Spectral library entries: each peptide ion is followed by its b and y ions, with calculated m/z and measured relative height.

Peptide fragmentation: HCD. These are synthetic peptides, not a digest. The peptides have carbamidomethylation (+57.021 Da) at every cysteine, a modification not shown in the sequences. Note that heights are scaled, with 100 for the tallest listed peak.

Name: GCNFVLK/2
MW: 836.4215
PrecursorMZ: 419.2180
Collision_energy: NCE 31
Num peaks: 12
147.113 84 y1
218.059 49 b2
260.197 69 y2
332.102 8 b3
359.265 19 y3
390.707 12 y6++
479.171 11 b4
506.334 24 y4
578.239 5 b5
620.377 100 y5
691.323 4 b6
780.407 3 y6

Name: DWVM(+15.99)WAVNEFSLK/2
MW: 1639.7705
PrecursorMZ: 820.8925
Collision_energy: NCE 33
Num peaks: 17
147.113 10 y1
260.197 8 y2
302.114 100 b2
347.229 24 y3
369.195 3 y6++
401.182 35 b3
494.297 18 y4
548.217 13 b4
620.805 4 y10++
623.340 11 y5
734.297 2 b5
737.383 34 y6
836.451 32 y7
907.488 53 y8
1093.568 54 y9
1240.603 15 y10
1339.672 5 y11

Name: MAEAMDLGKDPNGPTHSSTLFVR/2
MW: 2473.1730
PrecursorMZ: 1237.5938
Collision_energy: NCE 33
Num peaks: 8
175.119 65 y1
421.256 20 y3
706.868 68 y13++
722.420 24 y6
809.452 33 y7
1144.611 21 y10
1201.632 32 y11
1412.728 100 y13

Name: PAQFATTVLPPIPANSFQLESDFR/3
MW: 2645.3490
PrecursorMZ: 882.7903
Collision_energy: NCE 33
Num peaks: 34
169.097 16 b2
175.119 10 y1
219.111 1 y3++
297.156 29 b3
322.187 67 y2
437.214 3 y3
444.224 13 b4
515.261 17 b5
524.246 14 y4
616.309 12 b6
653.289 15 y5
705.836 22 y12++
717.357 12 b7
762.378 3 y13++
766.373 20 y6
810.904 1 y14++
816.425 16 b8
859.431 53 y15++
894.432 17 y7
915.973 2 y16++
929.509 25 b9
965.507 1 y17++
1026.562 2 b10
1041.500 19 y8
1066.555 1 y19++
1123.615 7 b11
1128.532 17 y9
1236.699 2 b12
1242.575 23 y10
1313.612 13 y11
1410.665 100 y12
1523.749 3 y13
1620.802 11 y14
1717.854 6 y15

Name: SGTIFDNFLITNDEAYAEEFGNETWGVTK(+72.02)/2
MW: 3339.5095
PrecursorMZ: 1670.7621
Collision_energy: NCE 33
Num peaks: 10
246.108 87 b3
359.193 36 b4
506.261 27 b5
621.288 51 b6
735.331 20 b7
882.399 100 b8
995.483 46 b9
1006.484 18 y8
1108.567 18 b10
1468.659 20 y12

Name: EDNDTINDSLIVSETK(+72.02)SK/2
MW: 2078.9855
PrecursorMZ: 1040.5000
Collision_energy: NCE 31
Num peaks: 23
147.113 14 y1
234.145 18 y2
245.077 11 b2
359.120 7 b3
434.261 22 y3
474.147 17 b4
535.309 30 y4
575.194 13 b5
664.351 23 y5
688.278 15 b6
751.383 100 y6
850.452 90 y7
917.348 4 b8
963.536 40 y8
1004.380 3 b9
1076.620 8 y9
1117.464 2 b10
1163.652 37 y10
1230.548 9 b11
1278.679 30 y11
1392.722 70 y12
1505.806 17 y13
1606.853 1 y14

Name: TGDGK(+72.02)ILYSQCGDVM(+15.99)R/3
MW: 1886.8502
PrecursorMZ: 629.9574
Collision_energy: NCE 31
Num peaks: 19
159.076 21 b2
175.119 100 y1
211.115 2 y3++
266.124 2 b5++
274.103 10 b3
322.154 16 y2
322.666 3 b6++
331.125 13 b4
421.223 18 y3
504.256 3 b9++
531.241 20 b5
536.250 9 y4
568.285 5 b10++
593.271 72 y5
622.774 14 y10++
644.325 45 b6
757.409 32 b7
920.472 11 b8
1007.504 2 b9

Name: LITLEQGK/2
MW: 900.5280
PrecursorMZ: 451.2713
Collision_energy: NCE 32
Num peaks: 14
147.113 4 y1
204.134 8 y2
227.175 21 b2
287.663 1 y5++
328.223 3 b3
332.193 14 y3
338.187 1 y6++
394.729 1 y7++
441.307 1 b4
461.235 14 y4
574.320 14 y5
675.367 100 y6
698.408 1 b6
788.451 12 y7

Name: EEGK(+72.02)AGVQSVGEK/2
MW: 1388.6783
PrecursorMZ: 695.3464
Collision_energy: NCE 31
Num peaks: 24
147.113 18 y1
259.092 18 b2
276.155 14 y2
333.177 40 y3
372.182 3 b7++
432.245 13 y4
437.735 1 y9++
516.230 7 b4
519.277 28 y5
529.262 1 b10++
537.793 4 y10++
566.304 2 y11++
587.267 5 b5
644.289 1 b6
647.336 24 y6
743.357 2 b7
746.404 11 y7
803.426 90 y8
874.463 100 y9
958.448 1 b9
1057.516 1 b10
1074.579 6 y10
1131.600 21 y11
1260.643 1 y12

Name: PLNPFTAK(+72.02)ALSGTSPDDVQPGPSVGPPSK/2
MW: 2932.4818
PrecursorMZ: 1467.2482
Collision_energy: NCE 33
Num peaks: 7
325.187 26 b3
331.198 8 y3
428.250 27 y4
485.272 32 y5
584.340 12 y6
768.425 10 y8
922.499 100 y10

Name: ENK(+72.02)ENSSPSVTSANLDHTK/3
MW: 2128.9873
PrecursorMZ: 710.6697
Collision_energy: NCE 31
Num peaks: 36
147.113 100 y1
244.093 22 b2
248.160 9 y2
344.151 8 b5++
364.190 4 y6++
385.219 25 y3
443.225 20 y8++
444.209 29 b3
493.749 9 y9++
500.246 10 y4
543.283 7 y10++
573.251 18 b4
586.799 2 y11++
613.330 13 y5
635.325 57 y12++
678.841 3 y13++
687.294 7 b5
722.357 5 y14++
727.373 25 y6
774.326 2 b6
779.379 6 y15++
798.410 23 y7
843.900 2 y16++
861.358 11 b7
873.395 9 b16++
885.442 33 y8
986.490 49 y9
1045.443 1 b9
1085.559 19 y10
1144.512 3 b10
1172.591 8 y11
1245.559 2 b11
1269.643 22 y12
1332.591 1 b12
1356.675 1 y13
1443.707 4 y14